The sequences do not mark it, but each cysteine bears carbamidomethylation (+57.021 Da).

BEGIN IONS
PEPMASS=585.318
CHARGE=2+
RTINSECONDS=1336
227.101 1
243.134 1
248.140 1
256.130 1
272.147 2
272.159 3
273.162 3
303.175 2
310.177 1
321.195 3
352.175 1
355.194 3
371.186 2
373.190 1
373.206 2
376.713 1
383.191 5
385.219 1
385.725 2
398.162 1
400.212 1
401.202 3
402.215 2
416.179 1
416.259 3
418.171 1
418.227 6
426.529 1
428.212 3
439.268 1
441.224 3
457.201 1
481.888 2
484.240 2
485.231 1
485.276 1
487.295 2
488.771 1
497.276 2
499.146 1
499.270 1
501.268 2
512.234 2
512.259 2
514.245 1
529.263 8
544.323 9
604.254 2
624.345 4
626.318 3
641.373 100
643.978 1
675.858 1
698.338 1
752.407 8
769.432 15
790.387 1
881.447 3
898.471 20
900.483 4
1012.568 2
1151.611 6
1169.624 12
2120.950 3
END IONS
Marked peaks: 243.134 (internal LE) | 272.159 (b3+) | 303.175 (y3+) | 321.195 (y7++) | 373.206 (a4+) | 376.713 (y8-NH3++) | 383.191 (b4-H2O+) | 385.219 (y8++) | 401.202 (b4+) | 416.259 (y4+) | 428.212 (internal GLEQ) | 441.224 (y9-NH3++) | 487.295 (y5+) | 497.276 (y10-H2O++) | 501.268 (a5+) | 512.234 (b5-NH3+) | 529.263 (b5+) | 544.323 (y6+) | 624.345 (y7-NH3+) | 626.318 (b6+) | 641.373 (y7+) | 752.407 (y8-NH3+) | 769.432 (y8+) | 881.447 (y9-NH3+) | 898.471 (y9+) | 1169.624 (prec+)
Best match: TGLEQPGALGAR
Est. probability: 99%
Competing matches: none close
Modifications: none | Monoisotopic mass: 1168.6200 Da | Explained intensity: 76% | Taxon: Brucella abortus

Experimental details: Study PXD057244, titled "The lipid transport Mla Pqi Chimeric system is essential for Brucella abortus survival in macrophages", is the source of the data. Species of origin: Brucella abortus. Experimental condition: material: cell lysate; extract: Strep-tag affinity pull-down of MpcA (MagStrep XT beads). Peptides were generated by digestion with trypsin. What were the spectra measured on? timsTOF Pro.